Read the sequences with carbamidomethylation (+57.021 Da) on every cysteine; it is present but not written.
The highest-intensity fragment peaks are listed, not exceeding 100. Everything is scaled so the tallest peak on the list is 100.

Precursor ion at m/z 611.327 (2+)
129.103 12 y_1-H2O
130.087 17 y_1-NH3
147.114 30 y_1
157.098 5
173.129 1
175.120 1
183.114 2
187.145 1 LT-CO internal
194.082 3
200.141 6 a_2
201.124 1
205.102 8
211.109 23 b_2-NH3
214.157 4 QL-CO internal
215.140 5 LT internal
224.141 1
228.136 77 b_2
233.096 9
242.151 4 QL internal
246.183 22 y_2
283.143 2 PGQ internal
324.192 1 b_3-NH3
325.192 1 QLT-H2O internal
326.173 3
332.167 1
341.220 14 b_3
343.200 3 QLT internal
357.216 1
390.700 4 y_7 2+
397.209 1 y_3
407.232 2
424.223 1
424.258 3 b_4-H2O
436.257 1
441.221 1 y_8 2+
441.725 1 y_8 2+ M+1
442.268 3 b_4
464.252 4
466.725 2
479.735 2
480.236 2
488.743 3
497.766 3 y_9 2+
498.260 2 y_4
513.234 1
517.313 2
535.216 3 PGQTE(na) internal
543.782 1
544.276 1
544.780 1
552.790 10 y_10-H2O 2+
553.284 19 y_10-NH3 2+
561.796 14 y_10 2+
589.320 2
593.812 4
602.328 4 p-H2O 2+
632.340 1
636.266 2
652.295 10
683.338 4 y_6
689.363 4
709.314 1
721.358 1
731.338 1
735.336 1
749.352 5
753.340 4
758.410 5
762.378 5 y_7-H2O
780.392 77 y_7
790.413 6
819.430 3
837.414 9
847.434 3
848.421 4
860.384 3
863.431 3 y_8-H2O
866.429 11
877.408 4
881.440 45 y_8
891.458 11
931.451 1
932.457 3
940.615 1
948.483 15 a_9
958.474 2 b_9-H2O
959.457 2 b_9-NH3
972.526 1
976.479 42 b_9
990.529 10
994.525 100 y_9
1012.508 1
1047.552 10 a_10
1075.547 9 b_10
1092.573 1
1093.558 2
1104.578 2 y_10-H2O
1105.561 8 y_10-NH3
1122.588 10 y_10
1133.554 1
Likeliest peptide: VQLTPGQTEVK and a sodium ion in place of a proton (+21.982 Da), position not fixed by the fragments 0.90
Precursor neutral mass: 1220.639 Da

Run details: Digestion protease: trypsin. The spectra come from Orbitrap Exploris 480, and fragmentation was by HCD.